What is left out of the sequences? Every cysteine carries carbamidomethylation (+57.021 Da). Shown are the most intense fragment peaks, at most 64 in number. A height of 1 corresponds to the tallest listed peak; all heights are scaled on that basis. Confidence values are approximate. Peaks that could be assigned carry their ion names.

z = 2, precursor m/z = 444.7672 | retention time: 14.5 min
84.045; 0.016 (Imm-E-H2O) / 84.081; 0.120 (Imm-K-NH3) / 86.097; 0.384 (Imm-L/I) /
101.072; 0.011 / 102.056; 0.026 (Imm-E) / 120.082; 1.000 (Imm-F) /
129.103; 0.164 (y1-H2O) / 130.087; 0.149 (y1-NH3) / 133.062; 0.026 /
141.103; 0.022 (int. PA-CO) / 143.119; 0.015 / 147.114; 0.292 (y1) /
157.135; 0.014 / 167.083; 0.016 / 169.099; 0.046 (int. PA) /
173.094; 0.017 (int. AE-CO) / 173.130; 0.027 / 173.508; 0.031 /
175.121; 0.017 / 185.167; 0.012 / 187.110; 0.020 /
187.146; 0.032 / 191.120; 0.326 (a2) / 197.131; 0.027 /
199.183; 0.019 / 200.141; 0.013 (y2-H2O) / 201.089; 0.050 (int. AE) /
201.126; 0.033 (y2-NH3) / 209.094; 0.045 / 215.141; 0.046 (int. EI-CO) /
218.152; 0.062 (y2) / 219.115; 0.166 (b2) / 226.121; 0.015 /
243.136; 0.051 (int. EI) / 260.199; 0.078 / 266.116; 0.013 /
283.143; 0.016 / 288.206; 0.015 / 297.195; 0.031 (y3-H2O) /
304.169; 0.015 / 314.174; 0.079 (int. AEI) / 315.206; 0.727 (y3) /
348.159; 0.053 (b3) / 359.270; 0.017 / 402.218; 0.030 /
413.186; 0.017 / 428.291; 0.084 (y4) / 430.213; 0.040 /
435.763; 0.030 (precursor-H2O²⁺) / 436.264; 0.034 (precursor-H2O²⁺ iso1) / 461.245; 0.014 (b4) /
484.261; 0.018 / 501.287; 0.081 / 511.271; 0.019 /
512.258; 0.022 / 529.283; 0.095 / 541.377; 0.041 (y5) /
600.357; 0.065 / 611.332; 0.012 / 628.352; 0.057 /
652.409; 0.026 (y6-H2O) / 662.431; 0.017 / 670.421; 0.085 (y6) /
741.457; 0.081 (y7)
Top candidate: FAEIIPAK
Conf.: 99%
Mods: none
Formula: C43H69N9O11
Calculated monoisotopic mass: 887.5117 Da
Precursor mass error: +9.2 ppm
Source protein: Citrate synthase, mitochondrial (CIT1, P00890)
Protein positions: 49-56
Species: Saccharomyces cerevisiae

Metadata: This sample is of Saccharomyces cerevisiae origin. Conditions of this sample: method: nano C18 LC, Orbitrap Fusion DDA, label-free. The peptides come from proteins digested with trypsin. These are HCD spectra.